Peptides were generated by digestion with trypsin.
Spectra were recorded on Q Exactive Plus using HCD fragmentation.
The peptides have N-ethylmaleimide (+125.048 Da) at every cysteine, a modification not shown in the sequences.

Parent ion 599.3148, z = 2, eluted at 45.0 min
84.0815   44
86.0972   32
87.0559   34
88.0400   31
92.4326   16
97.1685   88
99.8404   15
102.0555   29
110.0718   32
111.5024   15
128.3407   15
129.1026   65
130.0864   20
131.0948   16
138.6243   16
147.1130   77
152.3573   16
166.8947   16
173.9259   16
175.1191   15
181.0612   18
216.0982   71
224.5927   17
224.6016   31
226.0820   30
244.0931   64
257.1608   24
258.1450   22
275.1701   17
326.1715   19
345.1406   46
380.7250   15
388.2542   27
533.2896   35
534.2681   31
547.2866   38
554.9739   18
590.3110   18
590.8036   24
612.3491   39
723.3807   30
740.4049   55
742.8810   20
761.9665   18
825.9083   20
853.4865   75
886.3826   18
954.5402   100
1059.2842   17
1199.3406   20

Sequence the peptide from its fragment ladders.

The precursor m/z of 599.3148 at charge 2+ translates to a neutral mass of 1196.615 Da.

y series, C-terminal residue first, counted from water plus a proton (19.018):
y1 147.1130: +128.0952 = K
y2 275.1701: +128.0571 = Q
y3 388.2542: +113.0841 = L/I
y5 612.3491: +224.0949 = a gap consistent with H + S
y6 740.4049: +128.0558 = Q
y7 853.4865: +113.0816 = L/I
y8 954.5402: +101.0537 = T
Gap from the last y ion to MH+: 243.08 = a gap consistent with D + Q, or E + N, or G + W

Stepping through the b ions from the N-terminus, beginning from a proton (1.007):
b2 244.0931: +243.0858 = a gap consistent with D + Q, or E + N, or G + W
b3 345.1406: +101.0475 = T

The steps fix [gap 243.0858]TLQ[gap 224.0949]LQK, where a mass stands for residues that they leave open. L stands for leucine or isoleucine, which have the same mass.

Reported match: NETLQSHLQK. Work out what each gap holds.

NE weighs 243.086, for the gap of 243.0858.
SH weighs 224.091, for the gap of 224.0949.
Calculated mass 1196.615 Da; observed 1196.615 Da.

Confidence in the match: 0.99
Peak labels: 84.0815 (immonium K-NH3), 86.0972 (immonium L/I), 87.0559 (a1), 102.0555 (immonium E), 110.0718 (immonium H), 129.1026 (y1-H2O), 130.0864 (y1-NH3), 147.1130 (y1), 216.0982 (a2), 226.0820 (b2-H2O), 244.0931 (b2), 257.1608 (y2-H2O), 258.1450 (y2-NH3), 275.1701 (y2), 345.1406 (b3), 388.2542 (y3), 533.2896 (y9-H2O++), 590.3110 (precursor-H2O++), 590.8036 (precursor-NH3++), 612.3491 (y5), 723.3807 (y6-NH3), 740.4049 (y6), 853.4865 (y7), 954.5402 (y8)